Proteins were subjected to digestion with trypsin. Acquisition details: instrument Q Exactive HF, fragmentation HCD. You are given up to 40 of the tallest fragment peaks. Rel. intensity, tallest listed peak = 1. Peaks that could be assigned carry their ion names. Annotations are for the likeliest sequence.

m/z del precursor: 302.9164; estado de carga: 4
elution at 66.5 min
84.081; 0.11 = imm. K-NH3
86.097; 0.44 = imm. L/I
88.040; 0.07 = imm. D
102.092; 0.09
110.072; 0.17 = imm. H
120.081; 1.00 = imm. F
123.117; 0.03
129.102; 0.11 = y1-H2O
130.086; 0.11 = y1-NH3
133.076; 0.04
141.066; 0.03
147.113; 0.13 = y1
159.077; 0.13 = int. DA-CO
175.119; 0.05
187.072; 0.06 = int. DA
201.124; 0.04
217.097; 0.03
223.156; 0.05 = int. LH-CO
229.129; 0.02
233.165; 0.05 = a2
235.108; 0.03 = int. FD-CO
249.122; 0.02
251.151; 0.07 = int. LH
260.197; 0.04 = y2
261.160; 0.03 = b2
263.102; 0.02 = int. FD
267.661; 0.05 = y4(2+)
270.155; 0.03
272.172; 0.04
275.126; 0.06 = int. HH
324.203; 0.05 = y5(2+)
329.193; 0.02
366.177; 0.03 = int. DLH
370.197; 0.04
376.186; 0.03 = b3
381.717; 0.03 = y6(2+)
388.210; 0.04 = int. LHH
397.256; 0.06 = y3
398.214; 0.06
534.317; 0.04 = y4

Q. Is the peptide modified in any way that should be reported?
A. None to report.

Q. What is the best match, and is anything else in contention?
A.
* LFDADLHHIK (very high, 99%)

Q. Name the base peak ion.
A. At m/z 120.081 the ion is imm. F, which denotes the immonium ion of phenylalanine.